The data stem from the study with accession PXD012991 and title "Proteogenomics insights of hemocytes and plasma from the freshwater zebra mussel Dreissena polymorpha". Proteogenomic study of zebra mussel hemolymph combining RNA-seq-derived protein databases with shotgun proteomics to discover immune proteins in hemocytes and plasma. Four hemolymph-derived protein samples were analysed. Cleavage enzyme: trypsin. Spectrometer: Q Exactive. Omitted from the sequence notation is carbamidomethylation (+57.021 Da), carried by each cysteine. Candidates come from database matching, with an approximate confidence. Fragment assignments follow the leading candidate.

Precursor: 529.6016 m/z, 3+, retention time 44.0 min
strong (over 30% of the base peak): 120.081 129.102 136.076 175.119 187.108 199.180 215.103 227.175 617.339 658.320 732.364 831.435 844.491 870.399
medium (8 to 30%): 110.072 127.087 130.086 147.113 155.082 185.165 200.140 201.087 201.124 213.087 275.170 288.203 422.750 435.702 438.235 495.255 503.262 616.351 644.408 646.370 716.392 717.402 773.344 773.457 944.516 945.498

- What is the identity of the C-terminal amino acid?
  Lysine, K.

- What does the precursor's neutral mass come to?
  Multiplying (m/z − 1.00728) by 3 gives a neutral mass of 1585.783 Da.

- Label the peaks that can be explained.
  y1 147.113 | y3 275.170 | y4 438.235 | y5 495.255 | y6 658.320 | y7 773.344 | y8 870.399 | y8(2+) 435.702 | b4 503.262 | b5 616.351 | b6 717.402 | y1-H2O 129.102 | y1-NH3 130.086 | y2-H2O 200.140 | y2-NH3 201.124 | imm Y 136.076

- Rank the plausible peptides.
  - CKLTITPDYGYGAK, 99%

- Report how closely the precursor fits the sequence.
  Theoretical m/z 529.6010; mass error +1.2 ppm.

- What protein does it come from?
  peptidylprolyl isomerase (DPMN_176995, A0A9D4EAW6), residues 73 to 86 (not unique: other genes encoding it, 1).

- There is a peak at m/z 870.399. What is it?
  Assignment for m/z 870.399: y8, i.e. the last 8 residues (PDYGYGAK), charge 1+.

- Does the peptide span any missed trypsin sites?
  After K2; 1 in total.